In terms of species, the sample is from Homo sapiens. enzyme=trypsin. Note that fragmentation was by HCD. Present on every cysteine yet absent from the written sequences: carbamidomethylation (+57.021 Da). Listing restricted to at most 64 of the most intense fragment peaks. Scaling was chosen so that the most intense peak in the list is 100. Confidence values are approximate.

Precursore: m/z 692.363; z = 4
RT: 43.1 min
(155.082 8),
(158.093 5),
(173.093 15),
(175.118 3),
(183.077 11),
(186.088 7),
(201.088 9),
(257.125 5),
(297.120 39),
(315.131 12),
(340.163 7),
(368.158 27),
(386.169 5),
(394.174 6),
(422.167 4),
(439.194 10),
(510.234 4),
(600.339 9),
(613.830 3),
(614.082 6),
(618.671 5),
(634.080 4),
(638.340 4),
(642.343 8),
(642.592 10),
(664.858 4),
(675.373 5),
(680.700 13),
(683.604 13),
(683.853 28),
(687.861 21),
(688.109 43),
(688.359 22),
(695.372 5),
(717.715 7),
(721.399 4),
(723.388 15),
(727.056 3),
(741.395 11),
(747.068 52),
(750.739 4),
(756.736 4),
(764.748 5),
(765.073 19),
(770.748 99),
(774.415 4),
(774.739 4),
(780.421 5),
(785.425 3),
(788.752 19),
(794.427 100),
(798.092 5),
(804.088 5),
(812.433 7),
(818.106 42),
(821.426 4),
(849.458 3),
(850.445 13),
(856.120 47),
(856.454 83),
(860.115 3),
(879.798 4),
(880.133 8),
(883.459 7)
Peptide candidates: {"EANAAAAQWRQQLEAQRAEAERLR": "very high"}
PTMs: none | Theoretical neutral mass: 2765.4070 Da | Cleavages seen: 15 of 23 | Taxon: Homo sapiens | Order taken from the database: A15-L23
Interpreted peaks:
(155.082 8) = n/a,
(158.093 5) = y1-17,
(173.093 15) = a2,
(175.118 3) = y1,
(183.077 11) = b2-18,
(186.088 7) = int. AN,
(201.088 9) = b2,
(257.125 5) = int. QQ,
(297.120 39) = b3-18,
(315.131 12) = b3,
(340.163 7) = n/a,
(368.158 27) = b4-18,
(386.169 5) = b4,
(394.174 6) = n/a,
(422.167 4) = n/a,
(439.194 10) = b5-18,
(510.234 4) = b6-18,
(600.339 9) = y10^2+,
(613.830 3) = y21^4+,
(614.082 6) = y21^4+ iso1,
(618.671 5) = y15^3+,
(634.080 4) = n/a,
(638.340 4) = n/a,
(642.343 8) = y22^4+,
(642.592 10) = y22^4+ iso1,
(664.858 4) = y11^2+,
(675.373 5) = n/a,
(680.700 13) = y16^3+,
(683.604 13) = n/a,
(683.853 28) = n/a,
(687.861 21) = precursor-18^4+,
(688.109 43) = precursor-17^4+,
(688.359 22) = precursor-17^4+ iso1,
(695.372 5) = n/a,
(717.715 7) = n/a,
(721.399 4) = y12^2+,
(723.388 15) = y17^3+,
(727.056 3) = n/a,
(741.395 11) = n/a,
(747.068 52) = y18^3+,
(750.739 4) = n/a,
(756.736 4) = n/a,
(764.748 5) = n/a,
(765.073 19) = n/a,
(770.748 99) = y19^3+,
(774.415 4) = n/a,
(774.739 4) = n/a,
(780.421 5) = n/a,
(785.425 3) = y13^2+,
(788.752 19) = n/a,
(794.427 100) = y20^3+,
(798.092 5) = n/a,
(804.088 5) = n/a,
(812.433 7) = n/a,
(818.106 42) = y21^3+,
(821.426 4) = n/a,
(849.458 3) = y14^2+,
(850.445 13) = n/a,
(856.120 47) = y22^3+,
(856.454 83) = y22^3+ iso1,
(860.115 3) = n/a,
(879.798 4) = y23^3+,
(880.133 8) = y23^3+ iso1,
(883.459 7) = n/a